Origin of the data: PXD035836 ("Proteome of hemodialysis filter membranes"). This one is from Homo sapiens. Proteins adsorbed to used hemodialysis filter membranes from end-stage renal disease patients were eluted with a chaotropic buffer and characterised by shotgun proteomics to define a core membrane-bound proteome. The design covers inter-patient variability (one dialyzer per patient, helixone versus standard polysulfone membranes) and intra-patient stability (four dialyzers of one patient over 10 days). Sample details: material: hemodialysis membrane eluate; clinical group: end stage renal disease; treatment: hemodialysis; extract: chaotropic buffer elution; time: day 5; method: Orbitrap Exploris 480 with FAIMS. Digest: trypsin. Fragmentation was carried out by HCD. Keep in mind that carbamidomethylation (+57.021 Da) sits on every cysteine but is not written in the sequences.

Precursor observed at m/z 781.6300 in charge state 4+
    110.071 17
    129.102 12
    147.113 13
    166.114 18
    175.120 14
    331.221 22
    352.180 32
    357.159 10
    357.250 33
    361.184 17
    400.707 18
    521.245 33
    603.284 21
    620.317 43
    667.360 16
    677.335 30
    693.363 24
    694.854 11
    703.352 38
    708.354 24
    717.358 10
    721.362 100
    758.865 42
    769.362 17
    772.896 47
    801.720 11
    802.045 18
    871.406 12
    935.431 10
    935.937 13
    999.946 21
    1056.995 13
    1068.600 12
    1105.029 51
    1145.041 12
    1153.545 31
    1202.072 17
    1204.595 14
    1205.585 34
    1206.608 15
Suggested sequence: RSYNVTPPPIEESHPYYQEIYNDRR
Match confidence: very likely, 90%
PTMs: none
Molecular formula: C139H203N39O44
Monoisotopic mass: 3122.4846 Da
Explained intensity: 63%
Backbone bonds with an ion: 10 of 24
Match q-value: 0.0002
From protein: Bisphosphoglycerate mutase (BPGM, P07738)
Protein positions: 117-141
Taxon: Homo sapiens
Precursor neutral mass: 3122.491 Da
Fragment assignments: 721.362 b6 | 1105.029 y17++ | 620.317 b5 | 758.865 y11++ | 703.352 b6-H2O | 521.245 b4 | 352.180 b6-H2O++ | 1153.545 y18++ | 331.221 y2 | 603.284 b5-NH3 | 999.946 y15++ | 166.114 y2++ | 400.707 b7-H2O++ | 769.362 y18+++ | 361.184 b6++ | 110.071 imm(H) | 1202.072 y19++ | 175.120 y1 | 935.937 y14++ 13C | 1145.041 y18-NH3++ | 801.720 y19+++ | 935.431 y14++